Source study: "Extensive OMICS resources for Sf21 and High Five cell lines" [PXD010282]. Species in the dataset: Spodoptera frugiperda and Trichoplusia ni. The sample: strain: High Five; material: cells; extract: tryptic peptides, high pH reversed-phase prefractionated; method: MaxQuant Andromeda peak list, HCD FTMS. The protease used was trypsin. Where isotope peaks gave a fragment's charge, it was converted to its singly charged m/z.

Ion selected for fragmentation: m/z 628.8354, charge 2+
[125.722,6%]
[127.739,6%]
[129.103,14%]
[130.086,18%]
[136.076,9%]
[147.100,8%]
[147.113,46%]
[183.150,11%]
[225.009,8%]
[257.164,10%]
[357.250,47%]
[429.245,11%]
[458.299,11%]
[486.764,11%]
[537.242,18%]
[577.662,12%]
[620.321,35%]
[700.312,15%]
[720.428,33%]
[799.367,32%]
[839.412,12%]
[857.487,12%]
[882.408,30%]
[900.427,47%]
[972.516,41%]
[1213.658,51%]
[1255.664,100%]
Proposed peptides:
1) (+43.01)-GAIDHYVTPIK: 80%
Measured neutral mass: 1255.656 Da
Ion assignments: y1 147.113, y3 357.250, y4 458.299, y6 720.428, y7 857.487, y7++ 429.245, y8 972.516, y8++ 486.764, b5 537.242, b6 700.312, b7 799.367, b8 900.427, y1-H2O 129.103, y1-NH3 130.086, b8-H2O 882.408, a3 257.164, p-NH3++ 620.321, imm. Y 136.076